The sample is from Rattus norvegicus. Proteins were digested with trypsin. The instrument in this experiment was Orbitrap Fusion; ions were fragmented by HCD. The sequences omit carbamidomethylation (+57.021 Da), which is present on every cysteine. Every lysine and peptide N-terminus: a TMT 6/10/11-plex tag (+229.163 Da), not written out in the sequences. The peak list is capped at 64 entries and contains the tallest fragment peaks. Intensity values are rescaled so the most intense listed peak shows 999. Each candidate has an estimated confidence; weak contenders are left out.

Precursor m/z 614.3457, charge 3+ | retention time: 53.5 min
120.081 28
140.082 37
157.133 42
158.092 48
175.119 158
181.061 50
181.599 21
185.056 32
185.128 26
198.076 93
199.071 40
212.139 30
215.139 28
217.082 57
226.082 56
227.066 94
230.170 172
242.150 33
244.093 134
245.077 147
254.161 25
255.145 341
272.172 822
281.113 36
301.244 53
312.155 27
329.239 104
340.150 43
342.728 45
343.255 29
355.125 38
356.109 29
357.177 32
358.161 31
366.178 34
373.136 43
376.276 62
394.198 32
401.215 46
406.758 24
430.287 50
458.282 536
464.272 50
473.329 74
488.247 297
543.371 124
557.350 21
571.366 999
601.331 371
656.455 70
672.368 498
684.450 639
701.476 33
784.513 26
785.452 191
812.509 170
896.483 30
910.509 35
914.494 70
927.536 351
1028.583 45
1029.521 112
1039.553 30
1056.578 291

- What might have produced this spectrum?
  VELLQDELALSEPR (confidence 99%)

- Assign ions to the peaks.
  int. LA-CO 157.133; y1-NH3 158.092; y1 175.119; int. LA 185.128; int. SE-H2O 199.071; int. SE 217.082; int. DE-H2O 227.066; whole tag 230.170; int. LQ 242.150; int. QD 244.093; int. DE 245.077; y2-H2O 254.161; y2-NH3 255.145; y2 272.172; a1 301.244; b1 329.239; int. DEL-H2O 340.150; int. QDE-H2O 355.125; int. LQD 357.177; int. DEL 358.161; int. QDE 373.136; y3 401.215; a2 430.287; b2 458.282; y4 488.247; a3 543.371; b3 571.366; y5 601.331; a4 656.455; y6 672.368; b4 684.450; a5 784.513; y7 785.452; b5 812.509; y8-H2O 896.483; b6-NH3 910.509; y8 914.494; b6 927.536; a7 1028.583; y9 1029.521; b7-NH3 1039.553; b7 1056.578

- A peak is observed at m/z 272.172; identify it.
  Peak m/z 272.172 -> y2: the last 2 residues (PR), charge 1+.

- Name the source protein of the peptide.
  Protein phosphatase 1 regulatory subunit 21 (Ppp1r21, F1LYZ8), residues 73 to 86; the same sequence is also encoded elsewhere (other genes: 1).